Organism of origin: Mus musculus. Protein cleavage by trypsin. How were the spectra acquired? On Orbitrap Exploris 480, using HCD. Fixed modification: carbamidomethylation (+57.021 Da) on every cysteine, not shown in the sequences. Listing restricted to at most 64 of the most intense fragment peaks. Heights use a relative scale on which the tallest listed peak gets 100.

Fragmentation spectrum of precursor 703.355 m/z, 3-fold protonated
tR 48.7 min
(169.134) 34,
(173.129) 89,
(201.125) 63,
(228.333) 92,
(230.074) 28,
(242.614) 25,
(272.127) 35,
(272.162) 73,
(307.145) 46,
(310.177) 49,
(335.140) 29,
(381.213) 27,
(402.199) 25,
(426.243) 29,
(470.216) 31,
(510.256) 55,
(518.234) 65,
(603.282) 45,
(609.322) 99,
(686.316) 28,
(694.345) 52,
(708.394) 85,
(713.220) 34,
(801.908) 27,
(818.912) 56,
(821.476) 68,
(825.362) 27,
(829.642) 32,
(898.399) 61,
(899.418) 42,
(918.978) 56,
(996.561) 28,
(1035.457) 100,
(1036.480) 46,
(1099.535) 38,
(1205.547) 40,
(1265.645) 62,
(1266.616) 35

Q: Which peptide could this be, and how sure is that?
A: AAESIDQKNDSQLVVEAYK, probability 0.99

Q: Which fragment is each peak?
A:
272.127,b3
310.177,y2
381.213,y3
510.256,y4
609.322,y5
708.394,y6
818.912,y14(2+)
821.476,y7
918.978,y16(2+)
1265.645,y11

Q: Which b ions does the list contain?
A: b3.

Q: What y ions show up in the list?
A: y2, y3, y4, y5, y6, y7, y11, y14 and y16.

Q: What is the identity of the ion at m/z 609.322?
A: m/z 609.322 = y5; the last 5 residues (VEAYK), charge 1+.